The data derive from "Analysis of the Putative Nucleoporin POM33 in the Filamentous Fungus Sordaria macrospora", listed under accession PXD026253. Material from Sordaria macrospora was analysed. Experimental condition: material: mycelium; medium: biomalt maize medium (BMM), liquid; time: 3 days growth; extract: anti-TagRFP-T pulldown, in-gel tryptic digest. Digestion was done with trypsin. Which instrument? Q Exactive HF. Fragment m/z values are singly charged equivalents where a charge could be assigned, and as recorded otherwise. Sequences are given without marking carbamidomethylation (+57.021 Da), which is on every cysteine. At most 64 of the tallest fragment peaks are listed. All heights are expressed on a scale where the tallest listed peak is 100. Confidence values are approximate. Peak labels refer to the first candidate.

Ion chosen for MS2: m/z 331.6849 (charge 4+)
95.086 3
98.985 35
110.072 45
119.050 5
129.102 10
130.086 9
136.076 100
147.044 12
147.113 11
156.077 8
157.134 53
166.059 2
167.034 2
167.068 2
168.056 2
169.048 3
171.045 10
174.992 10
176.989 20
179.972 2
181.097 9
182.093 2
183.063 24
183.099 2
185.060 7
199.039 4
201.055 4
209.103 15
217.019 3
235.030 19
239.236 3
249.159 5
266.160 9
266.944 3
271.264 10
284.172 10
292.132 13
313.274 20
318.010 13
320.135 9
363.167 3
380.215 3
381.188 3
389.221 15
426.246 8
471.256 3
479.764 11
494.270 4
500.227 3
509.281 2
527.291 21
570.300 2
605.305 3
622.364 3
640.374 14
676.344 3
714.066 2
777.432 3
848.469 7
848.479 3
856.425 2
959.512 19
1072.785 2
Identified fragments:
110.07 → immonium H
129.10 → y1-H2O
130.09 → y1-NH3
136.08 → immonium Y
147.11 → y1
157.13 → a2
209.10 → int. AH
266.16 → y2-H2O
284.17 → y2
363.17 → int. YQA
380.22 → y7-H2O^2
381.19 → int. TAAH
389.22 → y7^2
426.25 → y4
479.76 → y9-H2O^2
500.23 → int. YQAH
509.28 → y5-H2O
527.29 → y5
570.30 → y10^2
622.36 → y6-H2O
640.37 → y6
777.43 → y7
848.47 → y8
959.51 → y9-NH3
Top hit: ALYQAHLTAAHK
How sure: secure
Modified residues: none; Error: +0.7 ppm; Explained intensity: 57%; Bond coverage: 8 of 11; Protein's organism: Sordaria macrospora